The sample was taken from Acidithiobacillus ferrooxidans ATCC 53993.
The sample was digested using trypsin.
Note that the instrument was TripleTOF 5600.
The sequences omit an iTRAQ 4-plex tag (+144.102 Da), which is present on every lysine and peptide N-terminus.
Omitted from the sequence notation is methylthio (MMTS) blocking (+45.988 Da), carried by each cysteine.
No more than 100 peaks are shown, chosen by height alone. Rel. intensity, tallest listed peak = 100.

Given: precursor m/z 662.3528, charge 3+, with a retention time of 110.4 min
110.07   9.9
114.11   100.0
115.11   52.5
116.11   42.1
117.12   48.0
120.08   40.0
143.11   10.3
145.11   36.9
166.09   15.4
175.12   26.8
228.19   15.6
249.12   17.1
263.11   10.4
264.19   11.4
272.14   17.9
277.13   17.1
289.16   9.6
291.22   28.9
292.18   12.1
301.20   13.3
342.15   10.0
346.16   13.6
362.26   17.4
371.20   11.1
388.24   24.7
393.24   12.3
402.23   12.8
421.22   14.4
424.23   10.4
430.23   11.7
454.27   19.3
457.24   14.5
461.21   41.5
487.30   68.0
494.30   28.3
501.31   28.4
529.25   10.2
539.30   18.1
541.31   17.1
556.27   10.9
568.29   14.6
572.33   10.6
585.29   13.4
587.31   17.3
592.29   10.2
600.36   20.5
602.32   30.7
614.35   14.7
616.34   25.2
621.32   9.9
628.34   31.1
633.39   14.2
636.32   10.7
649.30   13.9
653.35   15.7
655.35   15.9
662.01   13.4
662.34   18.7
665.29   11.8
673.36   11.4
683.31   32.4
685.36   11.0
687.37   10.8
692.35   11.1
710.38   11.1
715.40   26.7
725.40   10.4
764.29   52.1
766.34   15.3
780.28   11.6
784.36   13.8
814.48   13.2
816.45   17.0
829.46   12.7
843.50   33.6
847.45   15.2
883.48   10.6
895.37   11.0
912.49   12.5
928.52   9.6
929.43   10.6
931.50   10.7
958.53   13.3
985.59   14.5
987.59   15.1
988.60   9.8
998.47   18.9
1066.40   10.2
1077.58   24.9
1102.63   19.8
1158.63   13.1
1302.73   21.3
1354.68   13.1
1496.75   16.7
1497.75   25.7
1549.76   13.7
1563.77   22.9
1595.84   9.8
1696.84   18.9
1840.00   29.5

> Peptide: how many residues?
14 residues long.

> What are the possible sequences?
FEFDTVDKLDVVNR
Certainty: secure, 99%

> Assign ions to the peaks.
114.11: reporter, 115.11: reporter, 116.11: reporter, 117.12: reporter, 175.12: y1, 289.16: y2, 292.18: b1, 371.20: y3-17, 421.22: b2, 487.30: y4, 494.30: y7^2, 501.31: int DKL, 568.29: b3, 585.29: y5-17, 602.32: y5, 616.34: int DKLD, 665.29: b4-18, 683.31: b4, 715.40: y6, 766.34: b5-18, 784.36: b5, 847.45: y13^2, 987.59: y7, 988.60: y7 iso1, 998.47: b7, 1102.63: y8, 1302.73: y10

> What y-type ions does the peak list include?
y1, y2, y4, y5, y6, y7, y8, y10 and y13.

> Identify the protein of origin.
Ribulose bisphosphate carboxylase large chain 1 (cbbL1, P0C916), residues 460 to 473.

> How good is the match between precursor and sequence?
Expected m/z 662.3576; deviation -7.2 ppm.

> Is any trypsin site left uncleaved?
Cleavage was missed after K8, for a total of 1.